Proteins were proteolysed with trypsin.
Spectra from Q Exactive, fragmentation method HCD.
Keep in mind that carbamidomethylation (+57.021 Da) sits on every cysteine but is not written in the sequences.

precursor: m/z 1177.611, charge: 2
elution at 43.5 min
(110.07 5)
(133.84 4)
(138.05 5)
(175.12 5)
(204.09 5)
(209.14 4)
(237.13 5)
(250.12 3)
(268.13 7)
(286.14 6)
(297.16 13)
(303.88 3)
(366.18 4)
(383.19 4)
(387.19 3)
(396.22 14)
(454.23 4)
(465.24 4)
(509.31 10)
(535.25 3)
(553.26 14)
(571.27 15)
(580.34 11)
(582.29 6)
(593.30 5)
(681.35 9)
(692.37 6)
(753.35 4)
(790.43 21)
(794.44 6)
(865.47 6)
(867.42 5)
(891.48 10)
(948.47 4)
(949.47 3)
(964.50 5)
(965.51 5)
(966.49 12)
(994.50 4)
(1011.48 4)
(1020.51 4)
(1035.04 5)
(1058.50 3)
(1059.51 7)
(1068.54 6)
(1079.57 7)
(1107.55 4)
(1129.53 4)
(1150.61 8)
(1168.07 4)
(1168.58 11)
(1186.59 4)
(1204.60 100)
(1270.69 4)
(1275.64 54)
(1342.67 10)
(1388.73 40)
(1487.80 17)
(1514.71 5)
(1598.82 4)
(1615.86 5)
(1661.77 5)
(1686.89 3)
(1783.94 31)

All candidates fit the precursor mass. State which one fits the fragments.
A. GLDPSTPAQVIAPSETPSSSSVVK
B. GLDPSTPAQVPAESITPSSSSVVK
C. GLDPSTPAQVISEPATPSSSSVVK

The answer is GLDPSTPAQVIAPSETPSSSSVVK, option A.

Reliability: 99%
Fragment assignments:
ion	m/z
b3-H2O	268.13
b3	286.14
int PAQ	297.16
b4	383.19
int PAQV	396.22
int PSTPA	454.23
int PAQVI	509.31
b6-H2O	553.26
b6	571.27
int PAQVIA	580.34
int PSTPAQ	582.29
y8	790.43
b9	867.42
y9	891.48
b10-H2O	948.47
b10-NH3	949.47
b10	966.49
y10	1020.51
y21(2+)	1035.04
b11	1079.57
y11	1107.55
b12	1150.61
y12-H2O	1186.59
y12	1204.60
y13	1275.64
y14	1388.73
y15	1487.80
y16-NH3	1598.82
y16	1615.86
y17	1686.89
y18	1783.94